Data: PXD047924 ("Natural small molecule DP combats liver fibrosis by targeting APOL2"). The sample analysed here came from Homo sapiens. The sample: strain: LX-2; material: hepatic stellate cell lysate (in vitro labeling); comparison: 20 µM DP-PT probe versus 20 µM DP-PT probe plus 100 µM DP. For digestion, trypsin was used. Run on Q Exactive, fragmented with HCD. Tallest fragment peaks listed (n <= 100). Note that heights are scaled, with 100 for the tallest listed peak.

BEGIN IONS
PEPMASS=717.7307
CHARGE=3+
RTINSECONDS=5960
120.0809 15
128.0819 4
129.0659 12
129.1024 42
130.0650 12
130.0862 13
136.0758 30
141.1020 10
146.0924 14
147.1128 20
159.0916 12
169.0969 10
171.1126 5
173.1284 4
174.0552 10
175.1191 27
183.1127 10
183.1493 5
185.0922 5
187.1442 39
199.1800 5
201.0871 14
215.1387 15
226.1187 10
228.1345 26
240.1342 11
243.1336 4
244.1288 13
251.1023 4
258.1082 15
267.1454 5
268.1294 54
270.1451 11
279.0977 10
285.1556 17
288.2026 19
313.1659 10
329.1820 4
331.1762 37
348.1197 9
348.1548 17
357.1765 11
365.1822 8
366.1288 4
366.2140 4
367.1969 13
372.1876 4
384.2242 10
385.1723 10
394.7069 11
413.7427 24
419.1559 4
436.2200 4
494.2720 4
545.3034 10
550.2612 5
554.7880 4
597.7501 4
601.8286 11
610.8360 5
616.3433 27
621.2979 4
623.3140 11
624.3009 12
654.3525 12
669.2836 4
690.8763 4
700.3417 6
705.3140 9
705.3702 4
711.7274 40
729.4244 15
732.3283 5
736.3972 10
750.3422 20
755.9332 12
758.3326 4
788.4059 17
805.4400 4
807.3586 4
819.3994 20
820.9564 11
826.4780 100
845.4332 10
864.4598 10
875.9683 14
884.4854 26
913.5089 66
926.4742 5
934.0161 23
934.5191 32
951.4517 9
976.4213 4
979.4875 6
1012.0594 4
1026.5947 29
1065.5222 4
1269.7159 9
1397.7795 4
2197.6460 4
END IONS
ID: QK(fo)VQELQDKLSPLAQELR [90%]
PTMs: formylation on K2; Chemical formula: C93H159N27O31; Taxon: Bos taurus; Observed mass: 2150.170 Da; Residues the ladder does not order: Q4-E5, D8-K9, Q15-E16
Peak annotations: y7 (826.4780), y8 (913.5089), b2-NH3 (268.1294), prec-H2O^3 (711.7274), y16^2 13C (934.5191), y9 (1026.5947), y5 (616.3433), y1 (175.1191), y15^2 (884.4854), VQ internal (228.1345), y7^2 (413.7427), y16^2 (934.0161), y2 (288.2026), b2 (285.1556), QE internal (258.1082), y6 (729.4244), EL-CO internal (215.1387), y15-NH3^2 (875.9683), b3-NH3 (367.1969), DK internal (244.1288), b5-NH3 (624.3009), y13^2 (755.9332), b11-H2O^2 (654.3525), b5-H2O (623.3140), VQE internal (357.1765), b7-H2O (864.4598), b3 (384.2242), b6-H2O (736.3972), y4 (545.3034), y11 (1269.7159), b8-H2O (979.4875), SP internal (185.0922), b10-H2O^2 (610.8360), b2-H2O (267.1454), EL internal (243.1336), QDK internal (372.1876), y12-NH3^2 (690.8763), y12 (1397.7795), b9-NH3^2 (554.7880), y17^2 (1012.0594), b3-H2O (366.2140), b4-H2O (494.2720)